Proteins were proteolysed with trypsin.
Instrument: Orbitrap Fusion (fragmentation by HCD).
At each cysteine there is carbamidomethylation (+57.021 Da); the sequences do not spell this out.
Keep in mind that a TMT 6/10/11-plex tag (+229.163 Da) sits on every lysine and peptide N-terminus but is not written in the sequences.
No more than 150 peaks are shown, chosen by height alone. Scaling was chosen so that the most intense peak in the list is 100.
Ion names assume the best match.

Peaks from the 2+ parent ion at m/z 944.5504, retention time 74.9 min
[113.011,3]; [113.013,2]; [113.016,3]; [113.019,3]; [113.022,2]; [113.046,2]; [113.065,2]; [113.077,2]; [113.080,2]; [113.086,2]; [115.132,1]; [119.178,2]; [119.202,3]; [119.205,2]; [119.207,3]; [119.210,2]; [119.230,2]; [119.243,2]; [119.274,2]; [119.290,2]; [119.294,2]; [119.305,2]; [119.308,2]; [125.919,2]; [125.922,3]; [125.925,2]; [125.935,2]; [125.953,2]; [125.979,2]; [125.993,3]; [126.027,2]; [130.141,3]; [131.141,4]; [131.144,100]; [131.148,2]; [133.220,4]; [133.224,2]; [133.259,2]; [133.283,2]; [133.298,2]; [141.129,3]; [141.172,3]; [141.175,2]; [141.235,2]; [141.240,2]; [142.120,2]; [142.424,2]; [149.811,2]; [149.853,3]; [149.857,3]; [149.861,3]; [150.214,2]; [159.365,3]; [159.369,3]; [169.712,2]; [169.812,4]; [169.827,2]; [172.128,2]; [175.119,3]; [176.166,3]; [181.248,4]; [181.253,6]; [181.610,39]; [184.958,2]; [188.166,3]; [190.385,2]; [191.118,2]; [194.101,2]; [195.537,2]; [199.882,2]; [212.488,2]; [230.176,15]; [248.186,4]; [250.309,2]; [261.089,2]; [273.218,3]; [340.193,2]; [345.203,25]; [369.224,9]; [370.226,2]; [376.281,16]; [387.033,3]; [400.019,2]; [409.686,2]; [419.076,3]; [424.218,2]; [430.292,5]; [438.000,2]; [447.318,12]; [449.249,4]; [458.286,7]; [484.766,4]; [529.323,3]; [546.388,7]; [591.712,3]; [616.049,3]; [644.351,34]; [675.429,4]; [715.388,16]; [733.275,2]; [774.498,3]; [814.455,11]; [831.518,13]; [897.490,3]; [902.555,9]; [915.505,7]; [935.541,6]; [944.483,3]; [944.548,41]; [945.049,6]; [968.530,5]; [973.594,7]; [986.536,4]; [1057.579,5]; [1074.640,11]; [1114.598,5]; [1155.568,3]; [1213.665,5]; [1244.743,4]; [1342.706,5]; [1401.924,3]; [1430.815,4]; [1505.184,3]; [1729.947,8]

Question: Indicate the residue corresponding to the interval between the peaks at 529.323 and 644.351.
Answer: The gap equals 115.028 and corresponds to aspartate (D), which has a residue mass of 115.027.

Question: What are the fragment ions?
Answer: y1 +K at 376.281, y2 +A at 447.318, y3 +V at 546.388, y4 +E at 675.429, y5 +V at 774.498, y6 +G at 831.518, y7 +A at 902.555, y8 +A at 973.594, y9 +T at 1074.640, y11 +AV at 1244.743, y13 +AD at 1430.815, b1 +D at 345.203, b2 +I at 458.286, b3 +A at 529.323, b4 +D at 644.351, b5 +A at 715.388, b6 +V at 814.455, b7 +T at 915.505, b8 +A at 986.536, b9 +A at 1057.579, b10 +G at 1114.598, b11 +V at 1213.665, b12 +E at 1342.706, b7-18 at 897.490, b8-18 at 968.530, a2 at 430.292, p-18^2 at 935.541, p^2 at 944.548, reporter at 130.141, reporter at 131.141, reporter at 131.144, reporter at 131.148, p^2+i at 945.049

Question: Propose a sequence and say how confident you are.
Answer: DIADAVTAAGVEVAK - 0.99

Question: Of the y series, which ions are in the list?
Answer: y1, y2, y3, y4, y5, y6, y7, y8, y9, y11 and y13.